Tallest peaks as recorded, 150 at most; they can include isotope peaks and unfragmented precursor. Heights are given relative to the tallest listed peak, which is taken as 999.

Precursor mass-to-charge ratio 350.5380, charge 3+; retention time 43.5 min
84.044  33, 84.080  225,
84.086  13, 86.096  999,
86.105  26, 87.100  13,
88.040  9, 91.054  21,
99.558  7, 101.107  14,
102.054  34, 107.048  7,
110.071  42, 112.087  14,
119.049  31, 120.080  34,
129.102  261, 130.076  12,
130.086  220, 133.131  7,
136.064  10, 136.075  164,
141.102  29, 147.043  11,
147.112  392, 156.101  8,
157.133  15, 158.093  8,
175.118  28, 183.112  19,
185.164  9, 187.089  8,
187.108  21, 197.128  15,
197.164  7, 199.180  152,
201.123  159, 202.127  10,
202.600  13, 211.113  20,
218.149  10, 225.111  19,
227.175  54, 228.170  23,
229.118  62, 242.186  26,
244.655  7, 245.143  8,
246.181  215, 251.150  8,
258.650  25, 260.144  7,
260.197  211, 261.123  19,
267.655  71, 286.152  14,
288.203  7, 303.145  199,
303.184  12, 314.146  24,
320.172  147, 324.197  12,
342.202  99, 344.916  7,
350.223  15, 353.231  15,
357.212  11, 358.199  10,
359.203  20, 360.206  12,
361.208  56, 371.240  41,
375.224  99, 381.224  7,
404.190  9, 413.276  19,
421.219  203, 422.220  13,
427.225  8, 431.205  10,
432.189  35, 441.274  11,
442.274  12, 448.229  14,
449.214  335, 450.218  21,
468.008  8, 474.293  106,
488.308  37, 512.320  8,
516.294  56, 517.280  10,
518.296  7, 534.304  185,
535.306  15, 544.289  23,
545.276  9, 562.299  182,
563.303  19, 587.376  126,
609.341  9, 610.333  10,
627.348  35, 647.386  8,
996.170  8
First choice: YRELIDLK
Estimated confidence: 0.99
Close rivals: none
PTMs: none
Formula: C48H80N12O14
Theoretical neutral mass: 1048.5917 Da
Precursor mass error: +0.5 ppm
Matched intensity: 76%
Bond coverage: 6 of 7
From protein: Inner membrane complex protein IMC2A (IMC2A, S8G6H2)
Residues: 893-900
Taxon: Toxoplasma gondii
Observed mass: 1048.592 Da
Order not shown by the fragments: Y1-R2
Peak identities:
| m/z | ion |
|---|---|
| 147.112 | y1 +K |
| 260.197 | y2 +L |
| 375.224 | y3 +D |
| 488.308 | y4 +I |
| 244.655 | y4(2+) |
| 320.172 | b2 +YR |
| 449.214 | b3 +E |
| 225.111 | b3(2+) |
| 562.299 | b4 +L |
| 129.102 | y1-H2O |
| 130.086 | y1-NH3 |
| 242.186 | y2-H2O |
| 357.212 | y3-H2O |
| 358.199 | y3-NH3 |
| 303.145 | b2-NH3 |
| 431.205 | b3-H2O |
| 432.189 | b3-NH3 |
| 544.289 | b4-H2O |
| 545.276 | b4-NH3 |
| 421.219 | a3 |
| 534.304 | a4 |
| 199.180 | LI-CO internal |
| 201.123 | ID-CO internal |
| 227.175 | LI internal |
| 229.118 | ID internal |
| 286.152 | RE internal |
| 342.202 | LID internal |
| 512.320 | RELI internal |
| 84.044 | imm. E-H2O |
| 84.080 | imm. K-NH3 |
| 86.096 | imm. L/I |
| 88.040 | imm. D |
| 101.107 | imm. K |
| 102.054 | imm. E |
| 112.087 | imm. R-NH3 |
| 136.075 | imm. Y |
| 87.100 | imm. L/I M+1 |
| 202.127 | ID-CO internal M+1 |
| 422.220 | a3 M+1 |
| 450.218 | b3 M+1 |
| 535.306 | a4 M+1 |
| 563.303 | b4 M+1 |

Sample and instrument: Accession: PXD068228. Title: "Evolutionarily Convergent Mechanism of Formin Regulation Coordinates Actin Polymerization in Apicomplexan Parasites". Sample origin: Toxoplasma gondii ME49. Experimental condition: strain: ME49; extract: in-gel tryptic digest. Proteolytic enzyme: trypsin. The measurements were made on Orbitrap Eclipse.